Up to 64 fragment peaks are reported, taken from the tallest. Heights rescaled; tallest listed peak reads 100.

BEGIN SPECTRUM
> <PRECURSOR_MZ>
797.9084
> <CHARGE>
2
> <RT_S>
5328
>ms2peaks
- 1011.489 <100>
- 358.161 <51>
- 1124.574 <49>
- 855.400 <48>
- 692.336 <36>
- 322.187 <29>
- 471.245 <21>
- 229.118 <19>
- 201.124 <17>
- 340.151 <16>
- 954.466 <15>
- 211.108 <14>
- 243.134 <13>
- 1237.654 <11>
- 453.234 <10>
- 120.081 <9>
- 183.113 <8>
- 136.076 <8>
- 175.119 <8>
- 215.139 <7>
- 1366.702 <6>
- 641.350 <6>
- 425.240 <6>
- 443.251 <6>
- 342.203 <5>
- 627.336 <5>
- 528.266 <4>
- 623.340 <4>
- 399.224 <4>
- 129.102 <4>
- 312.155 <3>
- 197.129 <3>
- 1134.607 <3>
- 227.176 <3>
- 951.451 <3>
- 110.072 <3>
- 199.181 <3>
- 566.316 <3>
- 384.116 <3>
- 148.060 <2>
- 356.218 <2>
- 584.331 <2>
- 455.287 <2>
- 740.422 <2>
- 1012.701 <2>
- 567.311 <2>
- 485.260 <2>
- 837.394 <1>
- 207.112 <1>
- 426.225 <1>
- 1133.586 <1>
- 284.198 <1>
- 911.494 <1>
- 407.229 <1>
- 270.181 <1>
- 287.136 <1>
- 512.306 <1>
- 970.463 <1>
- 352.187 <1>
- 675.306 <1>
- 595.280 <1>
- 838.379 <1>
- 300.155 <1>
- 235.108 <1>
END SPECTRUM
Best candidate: EVEILGVYPASDFR (secure, 99%)
Chemical formula: C73H111N17O23
Error: -1.0 ppm
Explained intensity: 89%
Residues the ladder does not order: E1-V2, A10-D12
Peak identities: 1011.489 y9; 358.161 b3; 1124.574 y10; 855.400 y7; 692.336 y6; 322.187 y2; 471.245 b4; 229.118 b2; 201.124 a2; 340.151 b3-H2O; 954.466 y8; 211.108 b2-H2O; 243.134 int(EI); 1237.654 y11; 453.234 b4-H2O; 120.081 imm(F); 136.076 imm(Y); 175.119 y1; 215.139 int(EI-CO); 1366.702 y12; 641.350 b6; 443.251 a4; 342.203 int(VEI); 623.340 b6-H2O; 227.176 int(IL); 199.181 int(IL-CO); 566.316 b5-H2O; 356.218 int(EIL); 584.331 b5; 455.287 int(VEIL); 740.422 b7; 837.394 y7-H2O; 284.198 int(ILG); 270.181 int(LGV); 675.306 y6-NH3; 595.280 y5; 838.379 y7-NH3

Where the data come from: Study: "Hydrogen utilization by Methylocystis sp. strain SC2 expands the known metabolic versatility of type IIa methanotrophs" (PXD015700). The sample was sourced from Methylocystis hydrogenophila. The sample: strain: SC2; material: cells. Digest: trypsin. Data acquired on Q Exactive.